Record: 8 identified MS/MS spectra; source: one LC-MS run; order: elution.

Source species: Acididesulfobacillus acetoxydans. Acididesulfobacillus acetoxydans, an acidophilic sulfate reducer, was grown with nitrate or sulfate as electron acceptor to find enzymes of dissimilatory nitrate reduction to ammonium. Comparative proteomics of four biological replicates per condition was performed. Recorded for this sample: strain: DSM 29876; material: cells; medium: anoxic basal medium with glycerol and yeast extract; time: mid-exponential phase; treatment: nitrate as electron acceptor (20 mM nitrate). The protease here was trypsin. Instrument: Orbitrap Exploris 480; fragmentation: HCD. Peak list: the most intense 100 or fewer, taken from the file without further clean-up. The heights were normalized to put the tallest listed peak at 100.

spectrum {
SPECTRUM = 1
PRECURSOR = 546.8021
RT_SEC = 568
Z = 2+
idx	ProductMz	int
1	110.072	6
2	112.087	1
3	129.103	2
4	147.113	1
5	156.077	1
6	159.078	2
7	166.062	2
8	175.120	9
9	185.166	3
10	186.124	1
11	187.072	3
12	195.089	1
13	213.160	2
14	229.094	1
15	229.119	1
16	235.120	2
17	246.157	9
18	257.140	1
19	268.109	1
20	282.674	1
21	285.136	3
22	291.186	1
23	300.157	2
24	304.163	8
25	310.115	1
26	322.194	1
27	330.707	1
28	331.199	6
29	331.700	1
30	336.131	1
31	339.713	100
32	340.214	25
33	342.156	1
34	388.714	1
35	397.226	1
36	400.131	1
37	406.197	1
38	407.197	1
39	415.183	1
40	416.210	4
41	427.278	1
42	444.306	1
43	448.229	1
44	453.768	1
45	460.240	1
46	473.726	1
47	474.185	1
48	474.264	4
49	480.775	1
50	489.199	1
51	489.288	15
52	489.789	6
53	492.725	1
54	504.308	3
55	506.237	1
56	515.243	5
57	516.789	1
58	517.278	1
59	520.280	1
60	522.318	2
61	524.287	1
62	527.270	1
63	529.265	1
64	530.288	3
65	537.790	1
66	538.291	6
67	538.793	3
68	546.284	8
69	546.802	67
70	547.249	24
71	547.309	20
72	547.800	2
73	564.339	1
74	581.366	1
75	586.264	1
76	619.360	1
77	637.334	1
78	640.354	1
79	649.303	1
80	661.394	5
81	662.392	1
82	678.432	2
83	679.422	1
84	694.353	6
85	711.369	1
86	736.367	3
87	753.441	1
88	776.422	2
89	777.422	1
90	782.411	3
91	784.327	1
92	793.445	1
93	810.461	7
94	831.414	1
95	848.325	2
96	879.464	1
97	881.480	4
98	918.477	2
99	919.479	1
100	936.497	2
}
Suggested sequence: DALDPHLRR (confidence 99%)
Elemental formula: C46H77N17O14; Calculated mass: 1091.5836 Da; Explained intensity: 63%; Stretches of unproven order: L7-R8
Assignments: y1 = 175.12 | y3 = 444.31 | y4 = 581.37 | y4²⁺ = 291.19 | y5²⁺ = 339.71 | y6 = 793.45 | y6²⁺ = 397.23 | y7²⁺ = 453.77 | y8²⁺ = 489.29 | b2 = 187.07 | b3 = 300.16 | b4 = 415.18 | b6 = 649.30 | b8 = 918.48 | y3-NH3 = 427.28 | y4-NH3 = 564.34 | y4-NH3²⁺ = 282.67 | y5-NH3 = 661.39 | y5-NH3²⁺ = 331.20 | y6-NH3 = 776.42 | y6-NH3²⁺ = 388.71 | y8-NH3²⁺ = 480.78 | a2 = 159.08 | parent-NH3²⁺ = 538.29 | parent²⁺ = 546.80 | LD internal = 229.12 | PH internal = 235.12 | PHLR internal = 504.31 | imm(H) = 110.07 | imm(R-NH3) = 112.09 | y5-NH3²⁺ M+1 = 331.70 | y5²⁺ M+1 = 340.21 | y8²⁺ M+1 = 489.79 | parent-NH3²⁺ M+1 = 538.79 | y5-NH3 M+1 = 662.39 | y6-NH3 M+1 = 777.42 | b8 M+1 = 919.48
Likely also present: FHGLLHSGAR (2+, m/z 547.80): y2 = 246.16 | b2 = 285.14 | b3 = 342.16 | y5 = 527.27 | y6 = 640.35 | y7 = 753.44 | y8 = 810.46

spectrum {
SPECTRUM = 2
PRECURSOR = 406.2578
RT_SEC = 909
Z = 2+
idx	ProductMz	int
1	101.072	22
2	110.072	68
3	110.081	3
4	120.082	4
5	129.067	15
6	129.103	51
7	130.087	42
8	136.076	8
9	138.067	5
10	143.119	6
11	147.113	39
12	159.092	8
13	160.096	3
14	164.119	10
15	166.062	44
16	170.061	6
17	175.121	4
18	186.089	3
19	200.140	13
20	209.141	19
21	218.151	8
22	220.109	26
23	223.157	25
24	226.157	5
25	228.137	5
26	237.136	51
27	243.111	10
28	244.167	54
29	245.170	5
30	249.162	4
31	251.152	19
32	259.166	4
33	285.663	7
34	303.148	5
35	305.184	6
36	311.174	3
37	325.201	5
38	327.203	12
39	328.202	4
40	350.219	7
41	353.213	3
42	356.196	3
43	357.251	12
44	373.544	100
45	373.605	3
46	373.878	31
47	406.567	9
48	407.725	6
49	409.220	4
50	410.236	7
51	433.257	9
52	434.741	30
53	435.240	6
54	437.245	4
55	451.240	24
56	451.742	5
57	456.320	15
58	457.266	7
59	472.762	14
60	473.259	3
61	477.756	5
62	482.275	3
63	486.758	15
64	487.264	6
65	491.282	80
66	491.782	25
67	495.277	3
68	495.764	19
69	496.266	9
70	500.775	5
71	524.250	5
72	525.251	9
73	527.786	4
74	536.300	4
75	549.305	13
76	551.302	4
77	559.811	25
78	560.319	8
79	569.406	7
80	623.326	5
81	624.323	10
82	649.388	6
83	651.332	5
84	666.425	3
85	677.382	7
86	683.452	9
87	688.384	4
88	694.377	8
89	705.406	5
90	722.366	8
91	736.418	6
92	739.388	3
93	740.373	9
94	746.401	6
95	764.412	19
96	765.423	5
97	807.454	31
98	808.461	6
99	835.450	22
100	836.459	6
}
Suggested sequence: GANIVIPK (confidence 99%)
Elemental formula: C37H66N10O10; Calculated mass: 810.4963 Da; Explained intensity: 22%; Stretches of unproven order: G1-A2
Assignments: y1 = 147.11 | y2 = 244.17 | y3 = 357.25 | y4 = 456.32 | y5 = 569.41 | y6 = 683.45 | b2 = 129.07 | b3 = 243.11 | b4 = 356.20 | y1-H2O = 129.10 | y1-NH3 = 130.09 | y2-H2O = 226.16 | y6-NH3 = 666.43 | a2 = 101.07 | a4 = 328.20 | y2 M+1 = 245.17
Likely also present: VHLYRPFSAK (3+, m/z 406.57): y2 = 218.15 | b2 = 237.14 | y3 = 305.18 | b3 = 350.22 | y5 = 549.31 | y6 = 705.41

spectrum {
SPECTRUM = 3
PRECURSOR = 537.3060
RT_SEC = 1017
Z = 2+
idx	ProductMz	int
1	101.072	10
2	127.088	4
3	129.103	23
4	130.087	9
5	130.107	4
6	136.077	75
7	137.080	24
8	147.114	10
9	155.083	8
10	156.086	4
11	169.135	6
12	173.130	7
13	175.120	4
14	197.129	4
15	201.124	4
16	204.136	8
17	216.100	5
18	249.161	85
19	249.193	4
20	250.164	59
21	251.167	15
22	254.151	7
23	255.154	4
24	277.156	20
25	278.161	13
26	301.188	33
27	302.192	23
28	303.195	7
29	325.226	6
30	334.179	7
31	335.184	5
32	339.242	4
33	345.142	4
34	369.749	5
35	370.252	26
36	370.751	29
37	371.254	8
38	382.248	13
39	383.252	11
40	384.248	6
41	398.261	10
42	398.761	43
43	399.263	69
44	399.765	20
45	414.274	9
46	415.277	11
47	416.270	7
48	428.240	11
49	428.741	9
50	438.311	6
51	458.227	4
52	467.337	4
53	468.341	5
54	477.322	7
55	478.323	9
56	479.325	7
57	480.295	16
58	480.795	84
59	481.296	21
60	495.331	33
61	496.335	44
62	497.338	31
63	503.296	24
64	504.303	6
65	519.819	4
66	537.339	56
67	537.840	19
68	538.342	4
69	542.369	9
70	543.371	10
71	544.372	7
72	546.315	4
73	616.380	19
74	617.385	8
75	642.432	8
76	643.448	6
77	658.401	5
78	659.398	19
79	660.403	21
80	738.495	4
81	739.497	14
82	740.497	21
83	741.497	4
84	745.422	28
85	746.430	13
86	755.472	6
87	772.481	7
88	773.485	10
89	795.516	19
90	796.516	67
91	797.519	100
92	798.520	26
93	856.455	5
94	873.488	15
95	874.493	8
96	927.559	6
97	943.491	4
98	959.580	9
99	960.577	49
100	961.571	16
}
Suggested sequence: LSQELSQLR (confidence 90%)
Elemental formula: C45H80N14O16; Calculated mass: 1072.5877 Da; Explained intensity: 12%; Stretches of unproven order: L1-S2, S6-L8
Assignments: y1 = 175.12 | y4 = 503.30 | y5 = 616.38 | y6 = 745.42 | y7 = 873.49 | b2 = 201.12 | b4 = 458.23 | y7-NH3 = 856.46 | y7-H2O²⁺ = 428.24 | y8-NH3 = 943.49 | a2 = 173.13 | a3 = 301.19 | imm(Q) = 101.07 | y7-H2O²⁺ M+1 = 428.74 | y4 M+1 = 504.30 | y5 M+1 = 617.39 | y6 M+1 = 746.43 | y7 M+1 = 874.49
Likely also present: IYGPVKLPGK (2+, m/z 536.33): y1 = 147.11 | y2 = 204.14 | b2 = 277.16 | b3 = 334.18 | y4 = 414.27 | y5 = 542.37 | y7 = 738.50 | y8 = 795.52

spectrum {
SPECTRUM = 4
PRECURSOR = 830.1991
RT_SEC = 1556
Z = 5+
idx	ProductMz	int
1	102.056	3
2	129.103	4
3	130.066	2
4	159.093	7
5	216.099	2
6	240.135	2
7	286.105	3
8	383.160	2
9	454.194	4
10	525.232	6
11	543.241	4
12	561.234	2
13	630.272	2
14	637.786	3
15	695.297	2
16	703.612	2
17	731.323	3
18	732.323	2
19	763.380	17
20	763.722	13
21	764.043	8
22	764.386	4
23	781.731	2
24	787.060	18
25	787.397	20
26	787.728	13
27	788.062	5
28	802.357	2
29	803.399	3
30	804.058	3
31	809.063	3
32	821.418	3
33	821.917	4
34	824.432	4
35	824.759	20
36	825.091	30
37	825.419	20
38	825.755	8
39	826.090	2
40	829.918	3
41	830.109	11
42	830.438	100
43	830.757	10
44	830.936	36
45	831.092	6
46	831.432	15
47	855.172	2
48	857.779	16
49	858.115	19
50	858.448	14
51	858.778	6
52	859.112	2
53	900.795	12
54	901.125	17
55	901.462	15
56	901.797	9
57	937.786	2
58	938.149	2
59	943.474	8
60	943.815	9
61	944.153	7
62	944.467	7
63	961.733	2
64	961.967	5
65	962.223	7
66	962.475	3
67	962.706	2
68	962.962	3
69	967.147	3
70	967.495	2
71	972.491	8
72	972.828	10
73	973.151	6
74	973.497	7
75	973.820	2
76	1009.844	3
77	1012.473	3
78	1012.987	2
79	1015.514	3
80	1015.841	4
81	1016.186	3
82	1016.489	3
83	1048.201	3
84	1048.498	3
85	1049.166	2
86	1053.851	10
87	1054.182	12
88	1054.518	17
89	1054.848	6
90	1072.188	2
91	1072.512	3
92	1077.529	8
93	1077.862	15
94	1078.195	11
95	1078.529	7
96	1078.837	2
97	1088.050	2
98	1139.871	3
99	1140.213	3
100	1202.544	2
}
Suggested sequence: ESSPAASTWADESQEVLAGTGERELGGNGRKEAGQAQMNK (confidence 90%)
Elemental formula: C169H272N54O66S; Calculated mass: 4145.9308 Da; Explained intensity: 57%; Stretches of unproven order: E1-A6, E12-S13, G19-E22, R23-K40
Assignments: y18²⁺ = 972.49 | y22³⁺ = 763.38 | y23³⁺ = 787.06 | y24³⁺ = 824.76 | y25³⁺ = 857.78 | y26³⁺ = 900.80 | y27³⁺ = 943.47 | y29³⁺ = 1015.51 | y30³⁺ = 1053.85 | y31³⁺ = 1077.53 | b6 = 543.24 | b7 = 630.27 | b8 = 731.32 | y1-H2O = 129.10 | y16-NH3²⁺ = 821.42 | b3-H2O = 286.11 | b4-H2O = 383.16 | b5-H2O = 454.19 | b6-H2O = 525.23 | a1 = 102.06 | SQ internal = 216.10 | PAA internal = 240.14 | imm(W) = 159.09 | b8 M+1 = 732.32 | y22³⁺ M+1 = 763.72 | y23³⁺ M+1 = 787.40 | y23³⁺ M+2 = 787.73 | y23³⁺ M+3 = 788.06 | y16-NH3²⁺ M+1 = 821.92 | y24³⁺ M+1 = 825.09 | y24³⁺ M+2 = 825.42 | y24³⁺ M+3 = 825.76 | y25³⁺ M+1 = 858.12 | y25³⁺ M+2 = 858.45 | y25³⁺ M+3 = 858.78 | y26³⁺ M+1 = 901.13 | y26³⁺ M+2 = 901.46 | y26³⁺ M+3 = 901.80 | y27³⁺ M+1 = 943.82 | y27³⁺ M+2 = 944.15 | y29³⁺ M+1 = 1015.84 | y30³⁺ M+1 = 1054.18 | y30³⁺ M+2 = 1054.52 | y30³⁺ M+3 = 1054.85 | y31³⁺ M+1 = 1077.86 | y31³⁺ M+2 = 1078.20 | y31³⁺ M+3 = 1078.53

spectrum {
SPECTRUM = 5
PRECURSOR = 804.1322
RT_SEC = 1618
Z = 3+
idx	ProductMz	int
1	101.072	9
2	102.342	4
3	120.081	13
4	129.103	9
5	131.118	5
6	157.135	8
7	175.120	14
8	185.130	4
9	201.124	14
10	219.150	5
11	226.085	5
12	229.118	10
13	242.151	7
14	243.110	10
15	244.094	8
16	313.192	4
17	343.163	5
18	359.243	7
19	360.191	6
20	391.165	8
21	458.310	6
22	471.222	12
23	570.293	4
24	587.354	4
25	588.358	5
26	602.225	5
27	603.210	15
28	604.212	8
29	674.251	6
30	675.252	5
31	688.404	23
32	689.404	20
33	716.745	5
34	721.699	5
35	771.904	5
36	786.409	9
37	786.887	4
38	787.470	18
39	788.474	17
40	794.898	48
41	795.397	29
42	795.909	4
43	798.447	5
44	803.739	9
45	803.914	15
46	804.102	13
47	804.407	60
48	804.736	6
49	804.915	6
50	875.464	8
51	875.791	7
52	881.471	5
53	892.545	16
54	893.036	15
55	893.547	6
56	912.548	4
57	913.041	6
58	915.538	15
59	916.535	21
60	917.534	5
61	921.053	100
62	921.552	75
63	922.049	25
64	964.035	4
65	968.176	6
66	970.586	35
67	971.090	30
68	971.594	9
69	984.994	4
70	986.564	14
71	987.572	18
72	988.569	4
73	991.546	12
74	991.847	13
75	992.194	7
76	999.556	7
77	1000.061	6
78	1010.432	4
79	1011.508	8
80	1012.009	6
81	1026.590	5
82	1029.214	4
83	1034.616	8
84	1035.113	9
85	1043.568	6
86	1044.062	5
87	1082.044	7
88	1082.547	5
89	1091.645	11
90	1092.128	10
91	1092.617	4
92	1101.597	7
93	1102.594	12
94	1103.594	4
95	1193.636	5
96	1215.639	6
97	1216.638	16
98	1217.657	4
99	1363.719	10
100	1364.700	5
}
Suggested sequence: DLNQVGPAILEINRNHPLIKR (confidence 90%)
Elemental formula: C106H180N34O30; Calculated mass: 2409.3605 Da; Explained intensity: 33%; Stretches of unproven order: D1-L2, P7-K20
Assignments: y1 = 175.12 | y15²⁺ = 892.55 | y16²⁺ = 921.05 | y17²⁺ = 970.59 | y18²⁺ = 1034.62 | y19²⁺ = 1091.65 | b2 = 229.12 | b3 = 343.16 | b4 = 471.22 | b5 = 570.29 | a2 = 201.12 | imm(Q) = 101.07 | y16²⁺ M+1 = 921.55 | y16²⁺ M+2 = 922.05 | y17²⁺ M+1 = 971.09 | y17²⁺ M+2 = 971.59 | y18²⁺ M+1 = 1035.11
Likely also present: QDFNDAQVTEVLAR (2+, m/z 803.40): b2 = 244.09 | y3 = 359.24 | b3 = 391.17 | y4 = 458.31 | y5 = 587.35 | y6 = 688.40 | y7 = 787.47 | y9 = 986.56 | y10 = 1101.60 | y11 = 1215.64

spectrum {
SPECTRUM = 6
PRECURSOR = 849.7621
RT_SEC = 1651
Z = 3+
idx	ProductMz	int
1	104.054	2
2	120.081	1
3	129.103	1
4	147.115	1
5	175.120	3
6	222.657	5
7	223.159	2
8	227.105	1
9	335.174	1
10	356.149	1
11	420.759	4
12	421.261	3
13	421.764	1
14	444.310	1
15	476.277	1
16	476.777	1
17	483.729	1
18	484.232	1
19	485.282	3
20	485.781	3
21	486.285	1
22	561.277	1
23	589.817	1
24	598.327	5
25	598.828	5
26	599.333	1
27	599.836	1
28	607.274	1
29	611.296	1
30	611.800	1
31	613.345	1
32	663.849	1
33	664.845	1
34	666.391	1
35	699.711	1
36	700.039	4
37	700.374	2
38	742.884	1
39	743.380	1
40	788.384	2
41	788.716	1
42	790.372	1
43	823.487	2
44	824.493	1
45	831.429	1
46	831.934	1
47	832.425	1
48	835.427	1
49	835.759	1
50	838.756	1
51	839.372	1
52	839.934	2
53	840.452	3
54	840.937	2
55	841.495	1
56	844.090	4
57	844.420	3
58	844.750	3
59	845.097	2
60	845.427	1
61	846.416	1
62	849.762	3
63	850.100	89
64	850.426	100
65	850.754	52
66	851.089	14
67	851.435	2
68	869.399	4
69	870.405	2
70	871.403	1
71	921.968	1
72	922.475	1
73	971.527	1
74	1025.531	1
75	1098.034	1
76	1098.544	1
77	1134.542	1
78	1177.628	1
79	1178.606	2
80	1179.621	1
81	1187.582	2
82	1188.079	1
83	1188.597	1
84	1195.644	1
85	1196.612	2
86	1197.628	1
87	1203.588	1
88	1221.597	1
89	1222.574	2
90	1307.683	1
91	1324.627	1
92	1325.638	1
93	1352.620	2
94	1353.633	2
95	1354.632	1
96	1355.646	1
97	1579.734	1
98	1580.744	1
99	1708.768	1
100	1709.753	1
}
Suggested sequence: MGFDRVYPPGTMPEEPIADLRR (confidence 99%)
Elemental formula: C112H175N31O33S2; Calculated mass: 2546.2410 Da; Explained intensity: 23%; Stretches of unproven order: M1-R5, V6-Y7, G10-T11, P13-E14, P16-D19, L20-R21
Assignments: y1 = 175.12 | y3 = 444.31 | y3²⁺ = 222.66 | y7²⁺ = 420.76 | y8²⁺ = 485.28 | y10 = 1195.64 | y10²⁺ = 598.33 | y11²⁺ = 663.85 | y13²⁺ = 742.88 | y15²⁺ = 839.93 | b5 = 607.27 | b7 = 869.40 | b8²⁺ = 483.73 | b11 = 1221.60 | b11²⁺ = 611.30 | b12 = 1352.62 | y5-NH3 = 613.35 | y7-NH3 = 823.49 | y8-H2O²⁺ = 476.28 | y10-H2O = 1177.63 | y10-NH3 = 1178.61 | y10-NH3²⁺ = 589.82 | y15-NH3²⁺ = 831.43 | y19-NH3²⁺ = 1098.03 | b11-H2O = 1203.59 | a12 = 1324.63 | parent-NH3³⁺ = 844.09 | parent³⁺ = 849.76 | PE internal = 227.11 | PEE internal = 356.15 | imm(M) = 104.05 | imm(F) = 120.08 | y3²⁺ M+1 = 223.16 | y7²⁺ M+1 = 421.26 | y7²⁺ M+2 = 421.76 | y8-H2O²⁺ M+1 = 476.78 | b8²⁺ M+1 = 484.23 | y8²⁺ M+1 = 485.78 | y8²⁺ M+2 = 486.29 | y10²⁺ M+1 = 598.83 | y10²⁺ M+2 = 599.33 | y10²⁺ M+3 = 599.84 | b11²⁺ M+1 = 611.80 | y13²⁺ M+1 = 743.38 | y7-NH3 M+1 = 824.49 | y15-NH3²⁺ M+1 = 831.93 | parent-NH3³⁺ M+1 = 844.42 | parent-NH3³⁺ M+2 = 844.75 | b7 M+1 = 870.41 | b7 M+2 = 871.40 | y19-NH3²⁺ M+1 = 1098.54 | a12 M+1 = 1325.64 | b12 M+1 = 1353.63 | b12 M+2 = 1354.63 | b12 M+3 = 1355.65

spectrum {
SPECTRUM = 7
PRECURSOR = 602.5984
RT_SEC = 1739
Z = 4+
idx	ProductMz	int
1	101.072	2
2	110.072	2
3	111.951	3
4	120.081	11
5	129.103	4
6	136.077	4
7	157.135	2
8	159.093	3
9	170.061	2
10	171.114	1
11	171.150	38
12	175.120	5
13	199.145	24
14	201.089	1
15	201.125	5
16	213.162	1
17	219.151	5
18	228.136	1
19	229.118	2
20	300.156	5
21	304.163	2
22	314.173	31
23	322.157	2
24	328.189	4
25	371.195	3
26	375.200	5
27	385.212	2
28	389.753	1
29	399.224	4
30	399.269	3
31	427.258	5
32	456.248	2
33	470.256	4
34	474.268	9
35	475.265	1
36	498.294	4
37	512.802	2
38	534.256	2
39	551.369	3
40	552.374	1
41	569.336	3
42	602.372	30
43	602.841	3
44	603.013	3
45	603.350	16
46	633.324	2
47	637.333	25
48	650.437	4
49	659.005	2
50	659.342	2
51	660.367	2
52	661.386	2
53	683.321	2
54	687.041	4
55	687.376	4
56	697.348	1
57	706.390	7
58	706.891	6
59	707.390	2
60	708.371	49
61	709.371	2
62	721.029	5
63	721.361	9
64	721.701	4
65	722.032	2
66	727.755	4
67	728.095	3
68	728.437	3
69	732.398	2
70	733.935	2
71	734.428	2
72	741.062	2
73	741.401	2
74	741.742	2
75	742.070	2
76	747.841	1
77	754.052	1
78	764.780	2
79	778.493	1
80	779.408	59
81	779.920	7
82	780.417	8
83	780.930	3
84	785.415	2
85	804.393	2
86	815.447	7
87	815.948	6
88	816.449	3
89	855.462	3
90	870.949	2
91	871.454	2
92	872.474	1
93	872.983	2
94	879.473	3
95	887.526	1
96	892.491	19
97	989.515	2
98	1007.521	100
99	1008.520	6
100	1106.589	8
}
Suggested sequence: AIRPLVQAFGERPQALSEVGLR (confidence 90%)
Elemental formula: C107H179N33O30; Calculated mass: 2406.3496 Da; Explained intensity: 13%; Stretches of unproven order: A1-L5, G10-L16, S17-L21
Assignments: y1 = 175.12 | y6 = 660.37 | y13²⁺ = 706.39 | y14²⁺ = 779.92 | y15²⁺ = 815.45 | y16²⁺ = 879.47 | b5 = 551.37 | b6 = 650.44 | b7 = 778.49 | b7²⁺ = 389.75 | y16-NH3²⁺ = 870.95 | a2 = 157.14 | imm(Q) = 101.07 | imm(F) = 120.08 | b5 M+1 = 552.37 | y13²⁺ M+1 = 706.89 | y13²⁺ M+2 = 707.39 | y14²⁺ M+1 = 780.42 | y15²⁺ M+1 = 815.95 | y15²⁺ M+2 = 816.45 | y16-NH3²⁺ M+1 = 871.45
Likely also present: VVDLAAYVAER (2+, m/z 603.33): b2 = 199.15 | y2 = 304.16 | b3 = 314.17 | y3 = 375.20 | b4 = 427.26 | y4 = 474.27 | b5 = 498.29 | b6 = 569.34 | y5 = 637.33 | y6 = 708.37 | b7 = 732.40 | y7 = 779.41 | y8 = 892.49 | y9 = 1007.52 | y10 = 1106.59

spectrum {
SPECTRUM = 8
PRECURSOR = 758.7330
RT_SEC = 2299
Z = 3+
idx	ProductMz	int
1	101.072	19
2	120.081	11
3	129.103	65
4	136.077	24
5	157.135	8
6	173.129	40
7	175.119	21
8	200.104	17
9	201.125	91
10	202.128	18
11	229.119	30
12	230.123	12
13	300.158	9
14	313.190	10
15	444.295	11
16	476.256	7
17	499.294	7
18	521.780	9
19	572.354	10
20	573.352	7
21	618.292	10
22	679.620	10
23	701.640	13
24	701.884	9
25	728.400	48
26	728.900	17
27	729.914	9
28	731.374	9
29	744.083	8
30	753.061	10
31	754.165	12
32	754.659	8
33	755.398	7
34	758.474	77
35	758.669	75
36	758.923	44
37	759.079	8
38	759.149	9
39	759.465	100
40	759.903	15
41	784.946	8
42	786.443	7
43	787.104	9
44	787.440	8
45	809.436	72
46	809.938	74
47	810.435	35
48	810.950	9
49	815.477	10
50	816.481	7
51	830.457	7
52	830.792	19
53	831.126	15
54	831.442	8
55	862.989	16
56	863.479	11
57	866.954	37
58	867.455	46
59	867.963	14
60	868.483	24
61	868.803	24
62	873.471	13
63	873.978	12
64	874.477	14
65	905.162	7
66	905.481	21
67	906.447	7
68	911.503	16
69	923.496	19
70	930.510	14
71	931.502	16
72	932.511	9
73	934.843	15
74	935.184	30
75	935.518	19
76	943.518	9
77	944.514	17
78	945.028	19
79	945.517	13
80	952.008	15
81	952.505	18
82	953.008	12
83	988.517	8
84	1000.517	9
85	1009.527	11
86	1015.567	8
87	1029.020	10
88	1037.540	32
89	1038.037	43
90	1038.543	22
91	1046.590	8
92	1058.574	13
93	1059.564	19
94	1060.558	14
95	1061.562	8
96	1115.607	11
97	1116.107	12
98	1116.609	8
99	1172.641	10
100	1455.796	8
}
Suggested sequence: SLGNGIDPIEVIDRYGADTLR (confidence 99%)
Elemental formula: C98H160N28O34; Calculated mass: 2273.1652 Da; Explained intensity: 34%; Stretches of unproven order: S1-L2, G3-N4, P8-I9, E10-D13, R14-L20
Assignments: y1 = 175.12 | y8²⁺ = 476.26 | y14²⁺ = 809.44 | y15²⁺ = 866.95 | y16²⁺ = 923.50 | y17²⁺ = 952.01 | y19²⁺ = 1037.54 | b2 = 201.13 | b9 = 867.46 | y18-NH3²⁺ = 1000.52 | y19-NH3²⁺ = 1029.02 | a2 = 173.13 | parent-NH3³⁺ = 753.06 | imm(Y) = 136.08 | b2 M+1 = 202.13 | y14²⁺ M+1 = 809.94 | y14²⁺ M+2 = 810.44 | y17²⁺ M+1 = 952.51 | y17²⁺ M+2 = 953.01 | y19²⁺ M+1 = 1038.04 | y19²⁺ M+2 = 1038.54
Likely also present: DIAQLMKAEGLIKDVETIQDDKQGVIR (4+, m/z 757.42): b2 = 229.12 | b3 = 300.16 | y4 = 444.30 | y5 = 572.35 | y7 = 815.48 | y8 = 930.51 | y9 = 1058.57